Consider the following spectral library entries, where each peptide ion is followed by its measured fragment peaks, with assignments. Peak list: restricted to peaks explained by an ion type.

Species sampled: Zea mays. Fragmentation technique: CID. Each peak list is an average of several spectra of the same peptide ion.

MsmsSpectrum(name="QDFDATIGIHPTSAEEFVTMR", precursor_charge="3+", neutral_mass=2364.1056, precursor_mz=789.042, mz=[244.0871, 374.1273, 391.1540, 489.1535, 506.1808, 540.7511, 549.7561, 560.1898, 577.2165, 634.2938, 653.3337, 661.2378, 693.8186, 702.8209, 703.3236, 774.3239, 782.3756, 783.0280, 831.3426, 844.4155, 894.9390, 930.4570, 987.9702, 1061.5045, 1119.0162, 1267.5826], relInt=[7, 7, 9, 39, 7, 7, 8, 23, 8, 13, 8, 25, 6, 19, 19, 7, 9, 100, 8, 38, 50, 31, 33, 32, 13, 14], annotation=["b2", "b3-NH3", "b3", "b4-NH3", "b4", "b10-H2O^2", "b10^2", "b5-NH3", "b5", "y11^2", "y5", "b6-NH3", "y12-H2O^2", "y12^2", "y12^2+i", "b7-NH3", "y6", "precursor-H2O^3", "b8-NH3", "y15^2", "y16^2", "y17^2", "y18^2", "y19^2", "y20^2", "y11"])
Assignment confidence: 0.99

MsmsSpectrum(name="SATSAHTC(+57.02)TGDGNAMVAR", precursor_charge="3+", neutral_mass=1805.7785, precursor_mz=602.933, mz=[345.2203, 476.2580, 547.2967, 564.7097, 596.9194, 657.2461, 661.3341, 666.2622, 701.3207, 718.3582, 774.3292, 774.8325, 815.8431, 816.3339, 824.8490, 833.3867, 890.4033, 1089.4091, 1151.4729], relInt=[18, 38, 50, 11, 20, 10, 22, 14, 9, 44, 18, 21, 38, 35, 100, 9, 24, 9, 13], annotation=["y3", "y4", "y5", "b12-H2O^2", "precursor-H2O^3", "b14-H2O^2", "y6", "b14^2", "y7-NH3", "y7", "y15^2", "y15^2+i", "y16-H2O^2", "b8", "y16^2", "y8", "y9", "b11", "y11"])
Assignment confidence: 0.99